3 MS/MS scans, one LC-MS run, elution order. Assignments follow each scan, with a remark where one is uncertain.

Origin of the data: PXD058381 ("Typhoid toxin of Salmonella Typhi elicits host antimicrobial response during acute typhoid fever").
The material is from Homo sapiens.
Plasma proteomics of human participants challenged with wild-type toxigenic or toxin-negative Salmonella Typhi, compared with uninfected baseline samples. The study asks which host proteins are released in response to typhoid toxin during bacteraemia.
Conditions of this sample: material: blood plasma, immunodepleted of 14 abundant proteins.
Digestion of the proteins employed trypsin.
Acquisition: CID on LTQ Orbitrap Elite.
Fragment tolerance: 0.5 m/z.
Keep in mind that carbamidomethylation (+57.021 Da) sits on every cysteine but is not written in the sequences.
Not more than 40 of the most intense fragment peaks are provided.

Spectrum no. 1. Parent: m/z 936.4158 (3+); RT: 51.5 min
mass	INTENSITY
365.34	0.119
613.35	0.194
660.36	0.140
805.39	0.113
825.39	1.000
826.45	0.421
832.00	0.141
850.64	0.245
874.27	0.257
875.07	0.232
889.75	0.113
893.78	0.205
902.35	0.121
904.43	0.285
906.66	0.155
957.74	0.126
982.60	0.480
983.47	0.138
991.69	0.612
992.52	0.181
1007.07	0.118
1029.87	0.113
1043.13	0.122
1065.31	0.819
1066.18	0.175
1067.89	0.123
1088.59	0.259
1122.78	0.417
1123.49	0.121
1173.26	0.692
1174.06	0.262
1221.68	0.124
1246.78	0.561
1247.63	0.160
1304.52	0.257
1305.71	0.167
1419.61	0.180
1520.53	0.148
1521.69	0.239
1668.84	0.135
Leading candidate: EGKFTDSENVCQERDADPDTFFAK with an M+1 precursor
Chance of being right: 35%
Runners-up: nothing close
Precursor neutral mass: 2806.226 Da (M+1 peak)
Matched peaks:
y7 825.39
y18²⁺ 1065.31
y20²⁺ 1173.26
b17²⁺ 991.69
y21²⁺ 1246.78
b17-H2O²⁺ 982.60
y7+i 826.45
y19²⁺ 1122.78
b19-H2O²⁺ 1088.59
y22³⁺ 874.27
y14²⁺ 850.64
y13-H2O 1521.69
y5 613.35
b14-H2O²⁺ 832.00
b6-H2O 660.36
b21²⁺ 1221.68
y3 365.34
b15-H2O²⁺ or b15-NH3²⁺ 889.75

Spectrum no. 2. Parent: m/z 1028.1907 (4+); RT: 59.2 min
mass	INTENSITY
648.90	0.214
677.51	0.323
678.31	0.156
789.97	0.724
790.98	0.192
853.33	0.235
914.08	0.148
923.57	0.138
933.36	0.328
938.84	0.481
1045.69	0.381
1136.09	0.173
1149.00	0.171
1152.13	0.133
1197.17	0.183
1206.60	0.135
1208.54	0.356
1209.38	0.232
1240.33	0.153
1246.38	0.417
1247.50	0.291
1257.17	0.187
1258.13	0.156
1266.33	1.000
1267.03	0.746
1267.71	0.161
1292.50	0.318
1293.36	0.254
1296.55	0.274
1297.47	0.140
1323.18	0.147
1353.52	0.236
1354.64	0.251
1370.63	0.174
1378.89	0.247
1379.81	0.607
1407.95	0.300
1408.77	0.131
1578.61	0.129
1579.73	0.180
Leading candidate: FSPATHPSEGLEENYCRNPDNDPQGPWCYTTDPEK with an M+1 precursor
Chance of being right: 45%
Runners-up: FSPATHPSEGLEENYCRN(+0.98)PDNDPQGPWCYTTDPEK - 5%
Precursor neutral mass: 4108.734 Da (M+1 peak)
Matched peaks, assuming the first:
b22²⁺ 1266.33
y13²⁺ 789.97
b25³⁺ 938.84
b32³⁺ 1246.38
b18²⁺ 1045.69
b21²⁺ 1208.54
y11²⁺ 677.51
y33³⁺ 1292.50
y10 1296.55
b24²⁺ 1378.89
y11 1353.52
y7 853.33
y10²⁺ 648.90
b22-H2O²⁺ 1257.17
y10+i 1297.47
y13 1578.61

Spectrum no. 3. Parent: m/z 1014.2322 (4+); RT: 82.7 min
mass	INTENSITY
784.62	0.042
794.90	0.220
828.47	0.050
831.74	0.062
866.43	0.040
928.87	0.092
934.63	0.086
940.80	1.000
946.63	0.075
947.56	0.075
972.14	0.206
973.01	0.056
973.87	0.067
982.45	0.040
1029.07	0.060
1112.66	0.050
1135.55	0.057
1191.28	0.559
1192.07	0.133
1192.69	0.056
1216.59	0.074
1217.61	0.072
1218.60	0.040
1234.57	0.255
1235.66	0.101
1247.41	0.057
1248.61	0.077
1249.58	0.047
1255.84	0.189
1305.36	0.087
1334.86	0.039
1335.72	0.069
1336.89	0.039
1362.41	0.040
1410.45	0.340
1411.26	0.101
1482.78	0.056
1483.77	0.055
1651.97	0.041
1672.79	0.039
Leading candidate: YASICQQNGLVPIVEPEVIPDGDHDLEHCQYVTEK with an M+1 precursor
Chance of being right: 35%
Runners-up: YASICQQNGLVPIVEPEVIPDGDHDLEHCQ(+0.98)YVTEK - 15%
The 1 Da shift has two readings: isotope or deamidation.
Precursor neutral mass: 4052.900 Da (M+1 peak)
Matched peaks, assuming the first:
y24³⁺ 940.80
y20²⁺ 1191.28
y24²⁺ 1410.45
b11 1234.57
y16²⁺ 972.14
y21²⁺ 1255.84
b11+i 1235.66
y22²⁺ 1305.36
y24-H2O³⁺ 934.63
b11-H2O 1216.59
b10 1135.55
b15 1672.79